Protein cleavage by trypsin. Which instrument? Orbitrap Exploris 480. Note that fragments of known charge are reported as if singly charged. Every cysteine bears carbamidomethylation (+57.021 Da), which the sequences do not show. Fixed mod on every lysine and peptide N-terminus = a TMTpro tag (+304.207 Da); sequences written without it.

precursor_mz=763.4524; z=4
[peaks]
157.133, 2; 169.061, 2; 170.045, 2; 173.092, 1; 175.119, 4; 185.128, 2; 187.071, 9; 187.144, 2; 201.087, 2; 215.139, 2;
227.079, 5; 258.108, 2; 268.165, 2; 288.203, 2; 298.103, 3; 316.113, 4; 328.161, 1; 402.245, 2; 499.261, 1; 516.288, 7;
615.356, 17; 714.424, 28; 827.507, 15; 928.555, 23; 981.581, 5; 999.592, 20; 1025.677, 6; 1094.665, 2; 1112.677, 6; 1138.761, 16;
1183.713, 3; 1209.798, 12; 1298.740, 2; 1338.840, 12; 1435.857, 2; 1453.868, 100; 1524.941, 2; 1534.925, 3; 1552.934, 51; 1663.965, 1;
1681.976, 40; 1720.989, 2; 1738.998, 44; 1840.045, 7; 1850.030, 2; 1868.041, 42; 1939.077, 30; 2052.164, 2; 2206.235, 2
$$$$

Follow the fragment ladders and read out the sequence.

Precursor (4+) at m/z 763.4524: neutral mass 3049.780 Da.

For the y series, read from the C-terminus and start from water plus a proton (19.018):
y1 175.119: +156.101 = R
y2 288.203: +113.084 = L/I
y3 402.245: +114.042 = N
y4 516.288: +114.043 = N
y5 615.356: +99.068 = V
y6 714.424: +99.068 = V
y7 827.507: +113.083 = L/I
y8 928.555: +101.048 = T
y9 999.592: +71.037 = A
y10 1112.677: +113.085 = L/I
y11 1183.713: +71.036 = A
Last y ion to MH+: 1867.07 = a stretch of undetermined residues

Start at 1.007 (a proton) and follow the b series from the N-terminus:
b? 1025.677: +1024.670 = a stretch of undetermined residues
b? 1138.761: +113.084 = L/I
b? 1209.798: +71.037 = A
b? 1338.840: +129.042 = E
b? 1453.868: +115.028 = D
b? 1552.934: +99.066 = V
b? 1681.976: +129.042 = E
b? 1738.998: +57.022 = G
b? 1868.041: +129.043 = E
b? 1939.077: +71.036 = A
b? 2052.164: +113.087 = L/I

Putting the steps together: [1024.670 Da]LAEDVEGEALATLVVNNLR. This is not a full sequence. L = Leu or Ile.

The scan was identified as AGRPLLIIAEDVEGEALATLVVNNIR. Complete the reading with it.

(+304.21)-AGRPLLI weighs 1024.672, for the gap of 1024.670.
Its calculated mass is 3049.746 Da, and the precursor gives 3049.780.

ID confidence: 90%
Labelled peaks: y1 +R = 175.119, y2 +I = 288.203, y3 +N = 402.245, y4 +N = 516.288, y5 +V = 615.356, y6 +V = 714.424, y7 +L = 827.507, y8 +T = 928.555, y9 +A = 999.592, y10 +L = 1112.677, y11 +A = 1183.713, b7 = 1025.677, b8 +I = 1138.761, b9 +A = 1209.798, b10 +E = 1338.840, b11 +D = 1453.868, b12 +V = 1552.934, b13 +E = 1681.976, b14 +G = 1738.998, b15 +E = 1868.041, b16 +A = 1939.077, b17 +L = 2052.164, y4-NH3 = 499.261, y9-H2O = 981.581, y10-H2O = 1094.665, b11-H2O = 1435.857, b12-H2O = 1534.925, b13-H2O = 1663.965, b14-H2O = 1720.989, b15-H2O = 1850.030, b19-H2O = 2206.235, a12 = 1524.941, a15 = 1840.045, int. IA-CO = 157.133, int. EG-H2O = 169.061, int. AT = 173.092, int. IA = 185.128, int. EG = 187.071, int. TL-CO = 187.144, int. AE = 201.087, int. TL = 215.139, int. GEA = 258.108, int. AED-H2O = 298.103, int. AED = 316.113, int. VNN = 328.161